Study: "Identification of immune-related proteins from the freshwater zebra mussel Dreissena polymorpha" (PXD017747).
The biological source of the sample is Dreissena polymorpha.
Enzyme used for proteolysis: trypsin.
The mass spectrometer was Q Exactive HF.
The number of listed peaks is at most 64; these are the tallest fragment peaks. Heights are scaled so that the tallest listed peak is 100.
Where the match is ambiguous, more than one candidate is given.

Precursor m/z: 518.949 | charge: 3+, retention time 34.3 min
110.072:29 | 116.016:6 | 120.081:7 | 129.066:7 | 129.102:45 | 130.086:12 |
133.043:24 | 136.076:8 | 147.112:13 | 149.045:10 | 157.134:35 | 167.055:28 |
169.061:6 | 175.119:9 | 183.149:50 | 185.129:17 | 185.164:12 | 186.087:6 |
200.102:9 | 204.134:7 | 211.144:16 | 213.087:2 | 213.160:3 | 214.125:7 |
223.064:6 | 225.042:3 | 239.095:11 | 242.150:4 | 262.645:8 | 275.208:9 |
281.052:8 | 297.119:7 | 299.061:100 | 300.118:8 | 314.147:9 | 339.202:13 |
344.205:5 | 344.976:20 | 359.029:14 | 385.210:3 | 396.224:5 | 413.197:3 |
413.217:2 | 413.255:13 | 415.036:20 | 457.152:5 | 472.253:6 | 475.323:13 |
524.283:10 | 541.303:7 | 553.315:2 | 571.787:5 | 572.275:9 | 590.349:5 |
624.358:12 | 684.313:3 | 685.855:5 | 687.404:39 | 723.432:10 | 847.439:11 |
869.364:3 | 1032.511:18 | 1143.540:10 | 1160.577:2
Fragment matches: 147.112 y_1 +K | 275.208 y_2 +K | 475.323 y_4 +SL | 590.349 y_5 +D | 687.404 y_6 +P | 344.205 y_6²⁺ | 847.439 y_7 +C(cam) | 1032.511 y_9 +GQ | 1160.577 y_10 +Q | 685.855 y_12²⁺ +PI | 185.129 b_2 +LA | 129.102 y_1-H2O | 130.086 y_1-NH3 | 1143.540 y_10-NH3 | 571.787 y_10-H2O²⁺ | 572.275 y_10-NH3²⁺ | 157.134 a_2 | 300.118 int(PDS) | 314.147 int(QGQ) | 339.202 int(PIQ) | 396.224 int(PIQG) | 524.283 int(PIQGQ) | 684.313 int(PIQGQC(cam)) | 133.043 immonium C(cam)
Best candidate: LAPIQGQC(cam)PDSLKK
How sure: 99%
Elemental formula: C67H115N19O21S | Intensity explained: 40% | Backbone bonds with an ion: 9 of 13 | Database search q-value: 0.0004 | From protein: MD-2-related lipid-recognition domain-containing protein (DPMN_108049, A0A9D4K845) | Position in protein: 135-148 | Protein's organism: Dreissena polymorpha